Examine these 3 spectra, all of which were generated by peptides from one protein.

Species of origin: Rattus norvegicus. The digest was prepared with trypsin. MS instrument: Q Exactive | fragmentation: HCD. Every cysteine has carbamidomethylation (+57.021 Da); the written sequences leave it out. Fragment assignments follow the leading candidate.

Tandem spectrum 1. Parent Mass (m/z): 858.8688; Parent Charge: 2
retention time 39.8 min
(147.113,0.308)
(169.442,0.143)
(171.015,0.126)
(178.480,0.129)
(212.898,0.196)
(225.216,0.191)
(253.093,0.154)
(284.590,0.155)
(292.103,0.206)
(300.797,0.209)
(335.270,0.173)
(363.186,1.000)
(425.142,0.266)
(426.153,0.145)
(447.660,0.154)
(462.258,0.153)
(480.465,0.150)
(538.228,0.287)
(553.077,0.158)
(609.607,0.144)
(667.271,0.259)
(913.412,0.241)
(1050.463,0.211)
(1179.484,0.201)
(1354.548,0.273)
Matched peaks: 147.113 [y1+ +K]; 363.186 [y3+ +SE]; 462.258 [y4+ +V]; 913.412 [y7+ +CQY]; 1050.463 [y8+ +H]; 425.142 [b4+]; 538.228 [b5+ +L]; 667.271 [b6+ +E]; 1354.548 [b11+]; 292.103 [b3-H2O+]; 253.093 [internal DH]; 426.153 [internal HCQ]
Interpretation: GDHDLEHCQYVSEK (firm, 99%)

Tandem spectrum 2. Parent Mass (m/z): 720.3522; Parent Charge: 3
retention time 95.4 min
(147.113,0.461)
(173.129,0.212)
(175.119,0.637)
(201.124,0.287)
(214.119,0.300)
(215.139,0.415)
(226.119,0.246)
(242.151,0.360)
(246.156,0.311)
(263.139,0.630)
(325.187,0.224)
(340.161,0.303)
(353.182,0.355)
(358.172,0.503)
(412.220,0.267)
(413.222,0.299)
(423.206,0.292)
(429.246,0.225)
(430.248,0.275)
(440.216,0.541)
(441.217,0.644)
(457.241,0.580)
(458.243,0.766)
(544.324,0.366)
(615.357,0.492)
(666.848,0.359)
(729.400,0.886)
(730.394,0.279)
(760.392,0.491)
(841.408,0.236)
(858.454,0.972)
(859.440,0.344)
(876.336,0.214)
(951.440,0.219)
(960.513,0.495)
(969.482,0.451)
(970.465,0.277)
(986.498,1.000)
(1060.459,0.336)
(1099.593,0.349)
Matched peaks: 175.119 [y1+ +R]; 246.156 [y2+ +A]; 544.324 [y5+ +NAL]; 615.357 [y6+ +A]; 729.400 [y7+ +N]; 858.454 [y8+ +E]; 986.498 [y9+ +Q]; 1099.593 [y10+ +I]; 201.124 [b2+ +IS]; 876.336 [b8+]; 1060.459 [b10+ +LA]; 841.408 [y8-NH3+]; 969.482 [y9-NH3+]; 173.129 [a2+]
Interpretation: ISDQ(deam)CPSSLAIQENANALAR (good, 90%)

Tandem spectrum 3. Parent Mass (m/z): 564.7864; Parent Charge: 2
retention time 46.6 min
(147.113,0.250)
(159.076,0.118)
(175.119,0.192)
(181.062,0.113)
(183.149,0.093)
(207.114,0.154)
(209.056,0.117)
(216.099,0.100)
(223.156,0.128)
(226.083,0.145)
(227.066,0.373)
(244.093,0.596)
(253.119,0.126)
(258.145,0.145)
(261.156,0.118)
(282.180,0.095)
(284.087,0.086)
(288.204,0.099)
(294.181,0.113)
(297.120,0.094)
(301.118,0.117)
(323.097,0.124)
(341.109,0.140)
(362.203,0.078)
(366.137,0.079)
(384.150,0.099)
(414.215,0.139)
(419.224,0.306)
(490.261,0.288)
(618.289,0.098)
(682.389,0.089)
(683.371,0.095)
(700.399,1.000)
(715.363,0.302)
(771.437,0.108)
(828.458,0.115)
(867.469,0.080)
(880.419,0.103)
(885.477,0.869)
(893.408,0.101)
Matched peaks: 147.113 [y1+ +K]; 261.156 [y2+ +N]; 362.203 [y3+ +T]; 419.224 [y4+ +G]; 490.261 [y5+ +A]; 700.399 [y7+ +PL]; 771.437 [y8+ +A]; 828.458 [y9+ +G]; 885.477 [y10+ +G]; 244.093 [b2+ +DQ]; 301.118 [b3+ +G]; 682.389 [y7-H2O+]; 683.371 [y7-NH3+]; 867.469 [y10-H2O+]; 226.083 [b2-H2O+]; 227.066 [b2-NH3+]; 284.087 [b3-NH3+]; 341.109 [b4-NH3+]; 216.099 [a2+]; 159.076 [internal GT]; 282.180 [internal APL]
Interpretation: DQGGAPLAGTNK (firm, 99%)

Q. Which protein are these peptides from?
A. Fructose-bisphosphate aldolase B (Aldob, P00884).

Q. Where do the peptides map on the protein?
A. DQGGAPLAGTNK (110-121), ISDQCPSSLAIQENANALAR (154-173), GDHDLEHCQYVSEK (195-208).

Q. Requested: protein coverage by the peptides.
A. 46 of its 364 residues (13%).